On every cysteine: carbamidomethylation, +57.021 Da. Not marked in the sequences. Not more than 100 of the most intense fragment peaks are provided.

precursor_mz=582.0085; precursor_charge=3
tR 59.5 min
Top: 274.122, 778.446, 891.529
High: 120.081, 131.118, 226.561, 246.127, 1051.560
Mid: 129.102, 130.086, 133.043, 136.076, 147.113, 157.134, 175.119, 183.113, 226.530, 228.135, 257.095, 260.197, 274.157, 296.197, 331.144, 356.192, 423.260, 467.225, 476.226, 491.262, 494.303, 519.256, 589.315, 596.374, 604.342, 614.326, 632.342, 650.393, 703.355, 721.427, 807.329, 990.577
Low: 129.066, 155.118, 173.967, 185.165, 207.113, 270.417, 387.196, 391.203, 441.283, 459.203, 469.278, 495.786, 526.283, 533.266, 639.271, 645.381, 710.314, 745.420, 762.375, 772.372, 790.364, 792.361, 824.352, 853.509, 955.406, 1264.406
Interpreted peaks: 129.066 is b2, 129.102 is y1-H2O, 130.086 is y1-NH3, 147.113 is y1, 228.135 is b3, 260.197 is y2, 495.786 is y10++, 596.374 is y6, 645.381 is y13++, 853.509 is y9, 990.577 is y10
Assignment: AGVNISIVHGSLPPAAIK, 0.90
Elemental formula: C79H134N22O22; Theoretical neutral mass: 1743.0043 Da; Mass error: -0.4 ppm; Bonds covered: 8 of 17; Measured neutral mass: 1743.004 Da; Residues whose order the peaks leave open: A1-G2, N4-I5, S6-V8, G10-L12, P13-A16
Probable co-eluting peptide: ICLGAGVAYIK (2+), giving 274.122 is b2, 423.260 is y3, 721.427 is y7, 778.446 is y8, 891.529 is y9, 1051.560 is y10

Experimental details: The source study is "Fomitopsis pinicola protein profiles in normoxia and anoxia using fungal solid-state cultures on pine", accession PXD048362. Organism(s): Fomitopsis pinicola. The peptides come from proteins digested with trypsin. Instrument | Orbitrap Exploris 480.